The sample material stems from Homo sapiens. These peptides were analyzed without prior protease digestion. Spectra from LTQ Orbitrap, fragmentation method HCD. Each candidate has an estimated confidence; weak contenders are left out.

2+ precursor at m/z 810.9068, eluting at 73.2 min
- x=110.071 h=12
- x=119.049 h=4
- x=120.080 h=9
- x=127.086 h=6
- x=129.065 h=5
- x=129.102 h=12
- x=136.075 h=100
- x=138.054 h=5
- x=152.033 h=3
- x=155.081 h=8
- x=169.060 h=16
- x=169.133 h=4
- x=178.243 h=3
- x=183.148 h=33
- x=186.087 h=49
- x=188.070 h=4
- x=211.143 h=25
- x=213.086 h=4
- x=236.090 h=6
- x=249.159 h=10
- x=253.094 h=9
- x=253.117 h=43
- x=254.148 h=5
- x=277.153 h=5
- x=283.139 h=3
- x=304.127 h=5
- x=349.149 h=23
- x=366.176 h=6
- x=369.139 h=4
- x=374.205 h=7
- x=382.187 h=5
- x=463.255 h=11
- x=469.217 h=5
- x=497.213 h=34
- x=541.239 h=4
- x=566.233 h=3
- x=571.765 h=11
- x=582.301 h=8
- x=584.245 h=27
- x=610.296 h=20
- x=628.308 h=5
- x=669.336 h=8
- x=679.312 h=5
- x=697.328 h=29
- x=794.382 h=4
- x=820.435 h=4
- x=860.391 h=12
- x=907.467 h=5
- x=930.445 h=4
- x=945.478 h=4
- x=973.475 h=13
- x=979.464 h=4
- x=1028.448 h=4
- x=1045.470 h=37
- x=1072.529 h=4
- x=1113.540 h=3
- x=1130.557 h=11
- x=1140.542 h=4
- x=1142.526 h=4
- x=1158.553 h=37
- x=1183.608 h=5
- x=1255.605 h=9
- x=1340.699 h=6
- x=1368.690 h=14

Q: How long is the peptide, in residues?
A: Its length is 14 residues.

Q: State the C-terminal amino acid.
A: A (alanine).

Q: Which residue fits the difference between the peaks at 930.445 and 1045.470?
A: The step is 115.025; aspartate (D) has residue mass 115.027 and matches it.

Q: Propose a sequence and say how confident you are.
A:
1) GQYISPFHDIPIYA (near certain)

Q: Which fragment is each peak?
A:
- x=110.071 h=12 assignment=H immonium
- x=119.049 h=4 assignment=n/a
- x=120.080 h=9 assignment=F immonium
- x=127.086 h=6 assignment=n/a
- x=129.065 h=5 assignment=n/a
- x=129.102 h=12 assignment=n/a
- x=136.075 h=100 assignment=Y immonium
- x=138.054 h=5 assignment=n/a
- x=152.033 h=3 assignment=n/a
- x=155.081 h=8 assignment=n/a
- x=169.060 h=16 assignment=b2-NH3
- x=169.133 h=4 assignment=n/a
- x=178.243 h=3 assignment=n/a
- x=183.148 h=33 assignment=IP-CO internal
- x=186.087 h=49 assignment=b2
- x=188.070 h=4 assignment=n/a
- x=211.143 h=25 assignment=IP internal
- x=213.086 h=4 assignment=n/a
- x=236.090 h=6 assignment=n/a
- x=249.159 h=10 assignment=YI-CO internal
- x=253.094 h=9 assignment=HD internal
- x=253.117 h=43 assignment=y2
- x=254.148 h=5 assignment=n/a
- x=277.153 h=5 assignment=YI internal
- x=283.139 h=3 assignment=n/a
- x=304.127 h=5 assignment=n/a
- x=349.149 h=23 assignment=b3
- x=366.176 h=6 assignment=HDI internal
- x=369.139 h=4 assignment=n/a
- x=374.205 h=7 assignment=PIY internal
- x=382.187 h=5 assignment=PFH internal
- x=463.255 h=11 assignment=y4
- x=469.217 h=5 assignment=SPFH internal
- x=497.213 h=34 assignment=PFHD internal
- x=541.239 h=4 assignment=n/a
- x=566.233 h=3 assignment=n/a
- x=571.765 h=11 assignment=n/a
- x=582.301 h=8 assignment=n/a
- x=584.245 h=27 assignment=n/a
- x=610.296 h=20 assignment=PFHDI internal
- x=628.308 h=5 assignment=b11++
- x=669.336 h=8 assignment=n/a
- x=679.312 h=5 assignment=n/a
- x=697.328 h=29 assignment=n/a
- x=794.382 h=4 assignment=n/a
- x=820.435 h=4 assignment=n/a
- x=860.391 h=12 assignment=n/a
- x=907.467 h=5 assignment=n/a
- x=930.445 h=4 assignment=b8
- x=945.478 h=4 assignment=n/a
- x=973.475 h=13 assignment=n/a
- x=979.464 h=4 assignment=n/a
- x=1028.448 h=4 assignment=b9-NH3
- x=1045.470 h=37 assignment=b9
- x=1072.529 h=4 assignment=n/a
- x=1113.540 h=3 assignment=n/a
- x=1130.557 h=11 assignment=a10
- x=1140.542 h=4 assignment=b10-H2O
- x=1142.526 h=4 assignment=n/a
- x=1158.553 h=37 assignment=b10
- x=1183.608 h=5 assignment=n/a
- x=1255.605 h=9 assignment=b11
- x=1340.699 h=6 assignment=a12
- x=1368.690 h=14 assignment=b12

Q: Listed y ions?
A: y2 and y4.

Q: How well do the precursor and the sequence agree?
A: Against the calculated m/z of 810.9065, the error is +0.4 ppm.

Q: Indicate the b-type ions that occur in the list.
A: b2, b3, b8, b9, b10, b11 and b12.

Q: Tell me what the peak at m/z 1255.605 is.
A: Ion b11 is the peak at m/z 1255.605: the first 11 residues (GQYISPFHDIP), charge 1+.